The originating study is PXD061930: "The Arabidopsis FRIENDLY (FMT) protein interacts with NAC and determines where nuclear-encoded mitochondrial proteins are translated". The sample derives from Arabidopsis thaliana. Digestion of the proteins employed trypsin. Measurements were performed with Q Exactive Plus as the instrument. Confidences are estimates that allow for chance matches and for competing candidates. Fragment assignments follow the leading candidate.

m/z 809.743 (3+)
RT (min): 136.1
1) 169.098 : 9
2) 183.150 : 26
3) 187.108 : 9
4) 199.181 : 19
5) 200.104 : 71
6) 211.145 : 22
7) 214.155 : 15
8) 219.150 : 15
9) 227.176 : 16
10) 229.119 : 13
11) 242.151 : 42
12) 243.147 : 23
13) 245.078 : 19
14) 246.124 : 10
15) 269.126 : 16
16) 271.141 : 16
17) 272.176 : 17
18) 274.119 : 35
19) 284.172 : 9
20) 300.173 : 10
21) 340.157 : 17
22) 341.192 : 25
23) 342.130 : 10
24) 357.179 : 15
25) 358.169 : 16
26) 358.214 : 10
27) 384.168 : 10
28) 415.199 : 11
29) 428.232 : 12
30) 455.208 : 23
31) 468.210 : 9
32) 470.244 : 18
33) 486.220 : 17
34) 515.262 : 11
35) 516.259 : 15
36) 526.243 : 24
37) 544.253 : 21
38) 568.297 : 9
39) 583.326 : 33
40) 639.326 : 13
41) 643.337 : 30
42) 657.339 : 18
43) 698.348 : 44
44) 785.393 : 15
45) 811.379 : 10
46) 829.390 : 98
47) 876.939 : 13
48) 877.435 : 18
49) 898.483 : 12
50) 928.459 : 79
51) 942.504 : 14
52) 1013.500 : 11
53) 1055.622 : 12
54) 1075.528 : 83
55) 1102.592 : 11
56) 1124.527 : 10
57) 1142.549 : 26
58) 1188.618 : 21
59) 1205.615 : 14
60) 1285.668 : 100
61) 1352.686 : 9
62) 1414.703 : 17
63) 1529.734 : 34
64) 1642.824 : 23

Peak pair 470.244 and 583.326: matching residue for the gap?
Gap of 113.082 observed, consistent with residue mass 113.084 for leucine or isoleucine (L/I).

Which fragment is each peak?
mz,ion
284.172,y_2 +HK
341.192,y_3 +G
470.244,y_4 +E
583.326,y_5 +L
698.348,y_6 +D
829.390,y_7 +M
415.199,y_7^2
928.459,y_8 +V
1075.528,y_9 +F
1188.618,y_10 +L
1285.668,y_11 +P
643.337,y_11^2
1414.703,y_12 +E
1529.734,y_13 +D
1642.824,y_14 +L
200.104,b_3 +AAG
271.141,b_4 +A
358.169,b_5 +S
544.253,b_6 +W
657.339,b_7 +I
785.393,b_8 +Q
898.483,b_9 +L
1013.500,b_10 +D
1142.549,b_11 +E
1352.686,b_13 +PL
811.379,y_7-H2O
876.939,y_15-H2O^2
877.435,y_15-NH3^2
526.243,b_6-H2O
639.326,b_7-H2O
243.147,a_4
516.259,a_6
183.150,internal PL-CO
211.145,internal PL
214.155,internal IQ-CO
229.119,internal LD
242.151,internal IQ
245.078,internal DE
246.124,internal SW-CO
272.176,internal WI-CO
274.119,internal SW
300.173,internal WI
342.130,internal DEP
357.179,internal QLD
358.214,internal PLF
428.232,internal WIQ
486.220,internal QLDE
515.262,internal SWIQ

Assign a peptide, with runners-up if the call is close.
AAGASWIQLDEPLFVMDLEGHK
Reliability: 99%

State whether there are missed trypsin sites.
No, none.

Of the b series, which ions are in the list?
b3, b4, b5, b6, b7, b8, b9, b10, b11 and b13.

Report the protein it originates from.
5-methyltetrahydropteroyltriglutamate--homocysteine methyltransferase 2 (MS2, Q9SRV5), residues 197 to 218 (other genes whose proteins hold it: 5).